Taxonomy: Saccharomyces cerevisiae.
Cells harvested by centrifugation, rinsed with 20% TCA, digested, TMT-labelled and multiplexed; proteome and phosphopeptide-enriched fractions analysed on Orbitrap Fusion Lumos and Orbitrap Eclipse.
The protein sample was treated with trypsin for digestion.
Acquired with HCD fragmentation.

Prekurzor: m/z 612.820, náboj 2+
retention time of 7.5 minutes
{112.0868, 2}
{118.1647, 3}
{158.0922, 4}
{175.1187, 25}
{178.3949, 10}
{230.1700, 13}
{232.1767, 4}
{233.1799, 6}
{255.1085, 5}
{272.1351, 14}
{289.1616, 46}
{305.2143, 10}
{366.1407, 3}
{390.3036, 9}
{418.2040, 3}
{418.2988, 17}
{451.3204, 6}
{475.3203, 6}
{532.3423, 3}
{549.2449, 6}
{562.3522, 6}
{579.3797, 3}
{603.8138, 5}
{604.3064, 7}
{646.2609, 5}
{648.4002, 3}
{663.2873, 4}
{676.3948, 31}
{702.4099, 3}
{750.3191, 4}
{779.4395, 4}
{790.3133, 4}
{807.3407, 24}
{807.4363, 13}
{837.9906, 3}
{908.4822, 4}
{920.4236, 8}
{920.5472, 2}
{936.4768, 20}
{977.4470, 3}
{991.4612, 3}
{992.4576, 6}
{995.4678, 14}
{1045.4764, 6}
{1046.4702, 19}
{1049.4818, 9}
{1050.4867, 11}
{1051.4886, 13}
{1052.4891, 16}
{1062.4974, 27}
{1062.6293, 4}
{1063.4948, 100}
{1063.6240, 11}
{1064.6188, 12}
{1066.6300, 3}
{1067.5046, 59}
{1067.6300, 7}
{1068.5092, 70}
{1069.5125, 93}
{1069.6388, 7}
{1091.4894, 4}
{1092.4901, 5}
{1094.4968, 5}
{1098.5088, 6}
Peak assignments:
ion	m/z
y1 +R	175.12
y2 +N	289.16
y3 +E	418.20
y4 +M	549.24
y5 +N	663.29
y6 +S	750.32
y7 +G	807.34
b1 +[+304.2071]-L	418.30
b2 +G	475.32
b3 +S	562.35
b4 +N	676.39
b5 +M	807.44
b6 +E	936.48
y1-NH3	158.09
y2-NH3	272.14
y5-NH3	646.26
y7-NH3	790.31
a1	390.30
a4	648.40
a5	779.44
a6	908.48
parent-H2O++	603.81
parent-NH3++	604.31
imm(R-NH3)	112.09
cleaved tag	305.21
Assignment: [+304.2071]-LGSNMENR
Probability correct: 0.99
Alternatives: none in contention
Cleavages seen: 7 of 7
Species: Saccharomyces cerevisiae